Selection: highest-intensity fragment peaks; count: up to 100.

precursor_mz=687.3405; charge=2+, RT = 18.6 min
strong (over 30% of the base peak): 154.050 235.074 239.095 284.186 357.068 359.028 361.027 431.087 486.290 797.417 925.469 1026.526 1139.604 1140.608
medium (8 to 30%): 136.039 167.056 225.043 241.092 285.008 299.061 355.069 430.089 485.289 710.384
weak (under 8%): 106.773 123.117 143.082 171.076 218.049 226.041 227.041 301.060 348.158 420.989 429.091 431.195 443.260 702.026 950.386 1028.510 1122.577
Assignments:
710.384	y6
797.417	y7 +S
925.469	y8 +Q
1026.526	y9 +T
1139.604	y10 +I
235.074	b2 +SM(ox)
348.158	b3 +I
1122.577	y10-NH3
171.076	b2-CH4SO
431.195	b4-H2O
1140.608	y10 M+1
Ranking:
- SM(ox)ITQSSVSYVR, probability 90%
PTMs: oxidation on M2 | Chemical formula: C57H96N16O21S | Theoretical neutral mass: 1372.6657 Da | Mass error: +0.6 ppm | Protein: ABC-type transport system, multidrug-family ATP-binding/permease (CD630_22110, Q186A1) | Observed mass: 1372.666 Da

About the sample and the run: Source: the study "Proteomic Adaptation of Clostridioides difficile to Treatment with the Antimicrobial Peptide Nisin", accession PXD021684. Derived from Clostridioides difficile 630. Experimental condition: strain: 630Δerm; genotype: wild type; material: cells; medium: brain heart infusion; treatment: none (control, before nisin); time: 0 min; extract: membrane fraction; method: Q Exactive, top10 DDA. Digestion: trypsin. Acquired with HCD fragmentation.